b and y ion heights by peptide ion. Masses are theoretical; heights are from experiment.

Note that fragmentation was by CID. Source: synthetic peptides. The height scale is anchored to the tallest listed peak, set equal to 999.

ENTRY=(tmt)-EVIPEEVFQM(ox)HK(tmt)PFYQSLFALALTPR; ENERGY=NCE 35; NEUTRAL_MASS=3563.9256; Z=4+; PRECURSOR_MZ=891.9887
# Product m/z	I(rel)	assignment
272.1717	24	y2
359.2128	49	b1
373.2194	122	y3
458.2812	73	b2
486.3035	146	y4
557.3406	341	y5
571.3653	317	b3
648.0218	999	b12^3
670.4246	317	y6
680.3727	49	b13^3
690.3877	24	y12^2
706.7402	122	y16^3
729.3955	122	b14^3
741.4617	439	y7
755.7520	49	y17^3
783.7499	366	b15^3
792.9001	244	b11^2
797.4606	122	b5
798.4382	97	y18^3
812.4483	97	y14^2
826.4362	828	b16^3
847.4611	195	y19^3
855.4468	560	b17^3
880.4838	97	y20^3
888.5302	49	y8
923.4980	97	y21^3
926.5032	268	b6
942.1643	877	b19^3
966.5122	658	y22^3
971.5291	487	b12^2
991.0773	439	y15^2
998.8632	49	y23^3
1001.6143	146	y9
1003.5380	634	b21^3
1025.5717	244	b7
1027.2170	609	b22^3
1036.5579	49	y24^3
1059.6067	390	y16^2
1064.9117	244	b23^3
1069.5807	24	y25^3
1088.6462	292	y10
1093.5896	97	b14^2
1098.5944	195	b24^3
1130.9453	49	b25^3
1133.1244	171	y17^2
1172.6400	97	b8
1175.1213	49	b15^2
1197.1537	73	y18^2
1216.7048	171	y11
1239.1506	73	b16^2
1270.6879	73	y19^2
1300.6986	49	b9
1379.7682	49	y12
1447.7340	49	b10
1449.2646	49	y22^2
1623.8893	317	y14
$$$$

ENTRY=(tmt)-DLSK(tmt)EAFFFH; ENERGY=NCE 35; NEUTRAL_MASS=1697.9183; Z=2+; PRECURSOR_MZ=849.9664
# Product m/z	I(rel)	assignment
303.1452	60	y2
345.1971	120	b1
450.2136	40	y3
458.2812	60	b2
516.3105	100	b5^2
545.3132	30	b3
551.8290	180	b6^2
597.2820	50	y4
621.3295	40	y8^2
625.3633	350	b7^2
668.3191	80	y5
677.8715	80	y9^2
698.8975	869	b8^2
772.4317	999	b9^2
797.3617	140	y6
902.5712	40	b4
1031.6138	170	b5
1102.6509	120	b6
1154.6196	30	y7
1241.6516	60	y8
1249.7192	150	b7
1354.7357	80	y9
1396.7877	170	b8
1543.8561	300	b9
$$$$

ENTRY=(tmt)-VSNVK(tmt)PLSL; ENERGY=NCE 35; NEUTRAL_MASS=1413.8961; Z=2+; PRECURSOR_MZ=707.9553
# Product m/z	I(rel)	assignment
329.2386	170	b1
416.2707	50	b2
429.2708	70	y4
493.8236	999	b5^2
530.3136	140	b3
542.3500	60	b6^2
598.8920	689	b7^2
629.3820	220	b4
642.4080	500	b8^2
786.5287	250	y5
885.5970	80	y6
986.6399	270	b5
999.6400	70	y7
1086.6720	400	y8
$$$$